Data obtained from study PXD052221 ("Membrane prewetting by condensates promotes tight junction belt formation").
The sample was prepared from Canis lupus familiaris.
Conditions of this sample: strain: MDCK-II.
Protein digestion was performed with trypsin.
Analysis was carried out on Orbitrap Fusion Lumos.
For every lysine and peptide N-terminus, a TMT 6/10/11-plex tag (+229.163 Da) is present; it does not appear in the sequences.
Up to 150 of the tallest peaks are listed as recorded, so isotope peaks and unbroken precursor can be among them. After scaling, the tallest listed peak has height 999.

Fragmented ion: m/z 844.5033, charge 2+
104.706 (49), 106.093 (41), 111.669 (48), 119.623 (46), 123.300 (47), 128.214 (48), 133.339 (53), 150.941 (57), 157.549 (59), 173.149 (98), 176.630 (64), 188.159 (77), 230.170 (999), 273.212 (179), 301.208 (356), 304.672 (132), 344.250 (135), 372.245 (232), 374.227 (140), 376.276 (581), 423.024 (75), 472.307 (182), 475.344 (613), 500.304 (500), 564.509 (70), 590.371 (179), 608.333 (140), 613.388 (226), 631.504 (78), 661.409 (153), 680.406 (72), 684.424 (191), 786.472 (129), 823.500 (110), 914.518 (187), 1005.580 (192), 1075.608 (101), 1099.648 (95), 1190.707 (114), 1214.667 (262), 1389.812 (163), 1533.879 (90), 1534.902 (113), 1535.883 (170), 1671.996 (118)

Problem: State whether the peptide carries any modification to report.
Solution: No reportable modification.

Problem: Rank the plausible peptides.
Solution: AAQLATEIADVK
Assignment confidence: high
Next best: none close

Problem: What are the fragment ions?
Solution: 376.28 y1 +K, 475.34 y2 +V, 590.37 y3 +D, 661.41 y4 +A, 301.21 b1 +A, 372.25 b2 +A, 500.30 b3 +Q, 613.39 b4 +L, 684.42 b5 +A, 914.52 b7 +TE, 273.21 a1, 344.25 a2, 472.31 a3, 230.17 intact tag